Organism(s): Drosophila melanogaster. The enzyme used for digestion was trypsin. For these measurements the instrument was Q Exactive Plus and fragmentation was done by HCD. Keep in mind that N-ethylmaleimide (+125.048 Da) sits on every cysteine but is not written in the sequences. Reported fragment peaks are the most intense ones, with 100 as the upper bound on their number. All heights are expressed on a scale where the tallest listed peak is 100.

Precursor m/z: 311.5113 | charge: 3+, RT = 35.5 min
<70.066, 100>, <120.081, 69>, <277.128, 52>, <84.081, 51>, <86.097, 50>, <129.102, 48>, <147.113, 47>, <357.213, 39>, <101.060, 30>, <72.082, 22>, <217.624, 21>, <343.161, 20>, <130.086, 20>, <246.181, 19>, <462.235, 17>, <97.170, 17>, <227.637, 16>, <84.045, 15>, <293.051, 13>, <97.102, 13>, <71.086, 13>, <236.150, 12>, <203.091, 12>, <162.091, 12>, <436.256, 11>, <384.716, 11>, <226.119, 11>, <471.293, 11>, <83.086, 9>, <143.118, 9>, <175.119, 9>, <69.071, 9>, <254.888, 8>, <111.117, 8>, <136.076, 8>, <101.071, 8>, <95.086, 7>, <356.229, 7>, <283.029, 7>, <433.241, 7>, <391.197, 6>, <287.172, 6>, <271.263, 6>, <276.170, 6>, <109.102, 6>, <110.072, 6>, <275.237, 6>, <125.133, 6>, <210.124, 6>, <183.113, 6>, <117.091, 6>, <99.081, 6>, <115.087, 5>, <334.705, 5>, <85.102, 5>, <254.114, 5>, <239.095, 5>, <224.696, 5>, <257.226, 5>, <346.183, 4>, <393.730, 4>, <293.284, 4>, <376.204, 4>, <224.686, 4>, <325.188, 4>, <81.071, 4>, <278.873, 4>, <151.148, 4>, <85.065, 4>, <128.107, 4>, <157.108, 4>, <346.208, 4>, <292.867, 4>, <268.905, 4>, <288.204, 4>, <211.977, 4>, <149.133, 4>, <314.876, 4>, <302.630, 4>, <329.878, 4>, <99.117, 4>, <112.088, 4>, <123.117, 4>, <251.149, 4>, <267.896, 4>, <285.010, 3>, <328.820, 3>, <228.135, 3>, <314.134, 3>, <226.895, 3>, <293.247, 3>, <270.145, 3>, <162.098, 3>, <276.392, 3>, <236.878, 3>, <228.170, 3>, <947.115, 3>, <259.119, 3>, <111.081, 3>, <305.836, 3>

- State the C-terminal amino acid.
  Lysine [K].

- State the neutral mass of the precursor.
  The calculation (m/z − 1.00728) × 3 returns 931.512 Da.

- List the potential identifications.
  {"FKDAPQVK": "near certain"}

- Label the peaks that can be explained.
  70.066  imm P
72.082  imm V
84.045  imm Q-17
84.081  imm K-17
101.071  imm Q
120.081  imm F
129.102  y1-18
130.086  y1-17
147.113  y1
227.637  y4-17^2
228.170  y2-18
236.150  y4^2
246.181  y2
276.170  b2
305.836  prec-17^3
325.188  PQV internal
356.229  y3-18
357.213  y3-17
384.716  y7-17^2
391.197  b3
462.235  b4
471.293  y4